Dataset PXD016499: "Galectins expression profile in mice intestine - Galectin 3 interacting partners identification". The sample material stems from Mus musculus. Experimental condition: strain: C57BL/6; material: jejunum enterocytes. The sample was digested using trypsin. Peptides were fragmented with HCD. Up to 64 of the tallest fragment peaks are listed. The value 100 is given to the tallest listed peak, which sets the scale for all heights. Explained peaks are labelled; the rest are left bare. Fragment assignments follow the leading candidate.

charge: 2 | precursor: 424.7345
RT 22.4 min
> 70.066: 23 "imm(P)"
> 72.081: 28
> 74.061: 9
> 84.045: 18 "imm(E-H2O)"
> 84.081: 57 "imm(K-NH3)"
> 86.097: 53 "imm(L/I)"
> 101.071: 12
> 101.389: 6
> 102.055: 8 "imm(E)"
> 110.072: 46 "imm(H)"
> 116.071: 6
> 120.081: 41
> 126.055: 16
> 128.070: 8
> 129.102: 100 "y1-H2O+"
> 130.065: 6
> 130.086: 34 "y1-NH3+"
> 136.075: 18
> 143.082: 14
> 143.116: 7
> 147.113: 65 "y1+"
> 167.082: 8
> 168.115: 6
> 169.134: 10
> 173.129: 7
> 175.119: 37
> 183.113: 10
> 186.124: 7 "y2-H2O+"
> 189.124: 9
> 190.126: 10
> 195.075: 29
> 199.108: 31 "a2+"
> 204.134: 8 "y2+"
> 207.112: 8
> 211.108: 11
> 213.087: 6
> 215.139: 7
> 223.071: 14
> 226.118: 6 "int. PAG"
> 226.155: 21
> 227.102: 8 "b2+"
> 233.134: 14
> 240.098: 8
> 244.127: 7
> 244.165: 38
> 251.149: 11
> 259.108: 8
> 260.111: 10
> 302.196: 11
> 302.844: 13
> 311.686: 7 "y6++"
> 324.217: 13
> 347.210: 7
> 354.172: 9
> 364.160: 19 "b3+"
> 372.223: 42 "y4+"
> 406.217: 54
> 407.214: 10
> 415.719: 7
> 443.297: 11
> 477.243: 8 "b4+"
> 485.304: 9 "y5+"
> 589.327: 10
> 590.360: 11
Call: [Delta:H(2)C(2)]-AEHIPAGK
Assignment confidence: 0.75
Other possibilities: anything else 0.25